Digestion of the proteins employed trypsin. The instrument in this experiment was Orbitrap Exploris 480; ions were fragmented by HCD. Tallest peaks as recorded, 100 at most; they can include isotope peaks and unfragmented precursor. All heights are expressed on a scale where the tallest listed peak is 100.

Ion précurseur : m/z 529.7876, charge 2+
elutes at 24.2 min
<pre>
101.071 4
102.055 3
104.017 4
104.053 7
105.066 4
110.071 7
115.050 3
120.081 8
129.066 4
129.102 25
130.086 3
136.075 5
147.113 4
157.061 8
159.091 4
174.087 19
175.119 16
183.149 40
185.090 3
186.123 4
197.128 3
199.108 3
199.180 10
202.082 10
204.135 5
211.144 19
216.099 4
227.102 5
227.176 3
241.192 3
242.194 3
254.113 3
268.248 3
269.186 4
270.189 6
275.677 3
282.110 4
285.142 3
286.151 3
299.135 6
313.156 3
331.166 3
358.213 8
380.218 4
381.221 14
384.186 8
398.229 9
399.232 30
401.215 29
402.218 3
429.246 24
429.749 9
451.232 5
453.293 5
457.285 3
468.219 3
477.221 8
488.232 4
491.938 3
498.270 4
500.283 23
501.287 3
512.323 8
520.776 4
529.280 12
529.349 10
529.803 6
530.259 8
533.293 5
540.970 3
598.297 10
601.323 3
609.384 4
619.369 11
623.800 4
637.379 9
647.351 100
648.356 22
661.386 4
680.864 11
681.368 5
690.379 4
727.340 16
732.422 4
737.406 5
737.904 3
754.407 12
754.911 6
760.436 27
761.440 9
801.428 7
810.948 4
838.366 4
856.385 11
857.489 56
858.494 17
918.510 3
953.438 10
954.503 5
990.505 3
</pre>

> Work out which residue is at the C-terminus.
It is arginine (R).

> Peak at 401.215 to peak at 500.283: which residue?
The observed gap, 99.068, agrees with the residue mass of valine (V), 99.068.

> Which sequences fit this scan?
- NSPIFVPER, confident, 99%

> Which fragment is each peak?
[(102.055, "immonium E"), (120.081, "immonium F"), (174.087, "a2"), (175.119, "y1"), (183.149, "internal PI-CO"), (185.090, "internal SP"), (197.128, "internal VP"), (199.108, "internal PE-CO"), (202.082, "b2"), (211.144, "internal PI"), (227.102, "internal PE"), (282.110, "b3-NH3"), (286.151, "y2-H2O"), (299.135, "b3"), (358.213, "internal PIF"), (384.186, "y3-NH3"), (401.215, "y3"), (402.218, "y3 isotope"), (429.246, "y7++"), (429.749, "y7++ isotope"), (500.283, "y4"), (501.287, "y4 isotope"), (520.776, "precursor-H2O++"), (647.351, "y5"), (648.356, "y5 isotope"), (760.436, "y6"), (761.440, "y6 isotope"), (857.489, "y7"), (858.494, "y7 isotope")]
Another precursor seems to contribute: KRPAPSPEEFFER, charge 3, m/z 530.61; its peaks: y3 451.232, b4 453.293, y4 598.297, b6 637.379, y5 727.340, y6 856.385, y7 953.438